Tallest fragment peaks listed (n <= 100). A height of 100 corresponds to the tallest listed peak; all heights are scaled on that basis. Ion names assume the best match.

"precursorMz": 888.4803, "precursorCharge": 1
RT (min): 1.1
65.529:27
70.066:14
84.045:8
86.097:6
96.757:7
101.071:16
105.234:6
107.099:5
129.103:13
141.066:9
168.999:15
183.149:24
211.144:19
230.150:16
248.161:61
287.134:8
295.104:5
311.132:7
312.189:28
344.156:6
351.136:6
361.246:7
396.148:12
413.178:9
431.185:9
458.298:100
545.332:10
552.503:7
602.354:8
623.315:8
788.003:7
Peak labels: 248.161 -> y2 +TK, 361.246 -> y3 +I, 458.298 -> y4 +P, 545.332 -> y5 +S, 602.354 -> y6 +G, 287.134 -> b3 +GTQ, 344.156 -> b4 +G, 431.185 -> b5 +S, 129.103 -> y1-H2O, 230.150 -> y2-H2O, 413.178 -> b5-H2O, 623.315 -> b7-H2O, 183.149 -> internal PI-CO, 211.144 -> internal PI, 312.189 -> internal PIT, 70.066 -> imm(P), 84.045 -> imm(Q-NH3), 86.097 -> imm(L/I), 101.071 -> imm(Q)
Ranking:
1. GTQGSPITK: 99%
Modifications: none
Molecular formula: C37H65N11O14
Monoisotopic mass: 887.4712 Da
Error: +2.0 ppm
Explained intensity: 77%
Backbone bonds with an ion: 5 of 8
Source protein: Rho guanine nucleotide exchange factor 17 (ARHGEF17, Q96PE2)
Species: Homo sapiens
Order not fixed by the main ion series: G1-Q3, T8-K9

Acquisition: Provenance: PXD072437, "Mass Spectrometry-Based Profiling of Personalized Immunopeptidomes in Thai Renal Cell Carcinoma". Sample origin: Homo sapiens. There was no protease digestion in this experiment. Spectra from Q Exactive HF.